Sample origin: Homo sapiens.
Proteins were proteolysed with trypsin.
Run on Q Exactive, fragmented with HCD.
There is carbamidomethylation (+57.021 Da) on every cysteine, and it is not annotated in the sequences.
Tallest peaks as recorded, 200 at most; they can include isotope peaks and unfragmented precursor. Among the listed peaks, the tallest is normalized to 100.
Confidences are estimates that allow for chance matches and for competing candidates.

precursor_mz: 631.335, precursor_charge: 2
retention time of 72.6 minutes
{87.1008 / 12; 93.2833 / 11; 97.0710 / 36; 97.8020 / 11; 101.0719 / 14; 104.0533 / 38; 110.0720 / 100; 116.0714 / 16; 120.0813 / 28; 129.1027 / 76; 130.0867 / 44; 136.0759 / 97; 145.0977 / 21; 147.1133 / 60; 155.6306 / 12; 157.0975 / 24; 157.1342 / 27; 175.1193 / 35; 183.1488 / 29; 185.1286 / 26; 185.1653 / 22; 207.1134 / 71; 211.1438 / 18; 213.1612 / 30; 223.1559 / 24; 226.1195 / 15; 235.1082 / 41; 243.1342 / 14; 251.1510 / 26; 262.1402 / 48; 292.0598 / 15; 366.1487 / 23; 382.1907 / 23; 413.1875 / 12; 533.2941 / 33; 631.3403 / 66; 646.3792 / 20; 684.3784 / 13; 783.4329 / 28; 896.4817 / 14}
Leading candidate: AYMLHIGTLDK, 99%
Mods: none; Matched intensity: 59%; Cleavages seen: 7 of 10; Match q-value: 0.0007; Protein: Proline-serine-threonine phosphatase-interacting protein 2 (PSTPIP2, Q9H939); Position in protein: 190-200
Ion assignments:
ion	m/z
imm M	104.0533
imm H	110.0720
y1-H2O	129.1027
y1-NH3	130.0867
imm Y	136.0759
y1	147.1133
a2	207.1134
internal LH-CO	223.1559
b2	235.1082
internal LH	251.1510
y2	262.1402
b3	366.1487
internal MLH	382.1907
y5	533.2941
y6	646.3792
y7	783.4329